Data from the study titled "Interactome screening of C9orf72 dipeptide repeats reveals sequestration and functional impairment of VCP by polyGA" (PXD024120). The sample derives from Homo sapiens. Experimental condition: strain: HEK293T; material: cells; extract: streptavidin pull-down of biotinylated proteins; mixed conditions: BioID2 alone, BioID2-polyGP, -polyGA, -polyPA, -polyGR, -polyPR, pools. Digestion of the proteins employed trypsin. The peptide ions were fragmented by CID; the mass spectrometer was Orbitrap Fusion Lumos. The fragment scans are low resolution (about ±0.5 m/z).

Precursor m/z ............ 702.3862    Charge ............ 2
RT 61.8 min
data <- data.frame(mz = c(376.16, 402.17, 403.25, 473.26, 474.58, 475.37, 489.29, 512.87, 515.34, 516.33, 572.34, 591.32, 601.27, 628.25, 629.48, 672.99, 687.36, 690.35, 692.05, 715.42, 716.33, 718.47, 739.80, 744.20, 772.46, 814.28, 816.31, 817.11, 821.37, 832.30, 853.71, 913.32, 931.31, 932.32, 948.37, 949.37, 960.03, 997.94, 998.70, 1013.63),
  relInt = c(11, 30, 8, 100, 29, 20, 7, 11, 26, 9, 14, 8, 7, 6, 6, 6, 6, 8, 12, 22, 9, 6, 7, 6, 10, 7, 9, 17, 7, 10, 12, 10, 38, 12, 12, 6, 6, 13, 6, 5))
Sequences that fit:
#1 EDMLETLVPK[+229.1629] - tentative
Precursor neutral mass: 1402.758 Da
Annotation:
376.16	y1 or b3
473.26	y2
489.29	b4
572.34	y3
814.28	b7-H2O
832.30	b7
913.32	b8-H2O
931.31	b8
932.32	b8 iso1